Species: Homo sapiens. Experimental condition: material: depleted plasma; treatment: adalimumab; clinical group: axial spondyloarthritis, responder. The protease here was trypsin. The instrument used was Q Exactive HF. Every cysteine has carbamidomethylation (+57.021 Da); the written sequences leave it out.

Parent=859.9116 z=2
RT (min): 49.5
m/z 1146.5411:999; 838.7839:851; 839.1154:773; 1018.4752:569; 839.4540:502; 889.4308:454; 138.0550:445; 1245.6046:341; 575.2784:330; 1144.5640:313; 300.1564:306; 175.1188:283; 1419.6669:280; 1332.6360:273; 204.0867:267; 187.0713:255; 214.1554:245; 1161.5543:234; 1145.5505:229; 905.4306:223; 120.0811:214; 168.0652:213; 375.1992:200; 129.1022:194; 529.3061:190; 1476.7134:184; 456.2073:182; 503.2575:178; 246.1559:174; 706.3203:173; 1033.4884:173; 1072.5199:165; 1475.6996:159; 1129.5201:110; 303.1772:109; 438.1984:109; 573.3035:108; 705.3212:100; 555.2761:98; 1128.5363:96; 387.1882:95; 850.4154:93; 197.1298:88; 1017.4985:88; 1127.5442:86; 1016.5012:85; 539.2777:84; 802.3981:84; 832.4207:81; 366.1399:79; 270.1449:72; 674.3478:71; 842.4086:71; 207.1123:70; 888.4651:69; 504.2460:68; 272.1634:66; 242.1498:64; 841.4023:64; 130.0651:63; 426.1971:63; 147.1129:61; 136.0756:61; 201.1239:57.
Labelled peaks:
- y1, 175.1188
- b2, 187.0713
- LS internal, 201.1239
- y2, 246.1559
- a3, 272.1634
- b3, 300.1564
- y3, 375.1992
- b4, 387.1882
- b5-H2O, 456.2073
- y4, 504.2460
- b6-H2O, 555.2761
- y5, 575.2784
- y6, 674.3478
- y7, 802.3981
- y8, 889.4308
- y9, 1018.4752
- y10-H2O, 1128.5363
- y10-NH3, 1129.5201
- b11, 1144.5640
- y10, 1146.5411
- y11, 1245.6046
- y12, 1332.6360
- y13, 1419.6669
ID: DALSSVQESQVAQ[Deamidated]Q[Deamidated]AR, 0.95
Modifications: deamidation on Q13 and deamidation on Q14
Elemental formula: C69H115N21O30
Monoisotopic mass: 1717.8119 Da
Matched intensity: 44%
Bonds covered: 14 of 15
Stretches of unproven order: D1-A2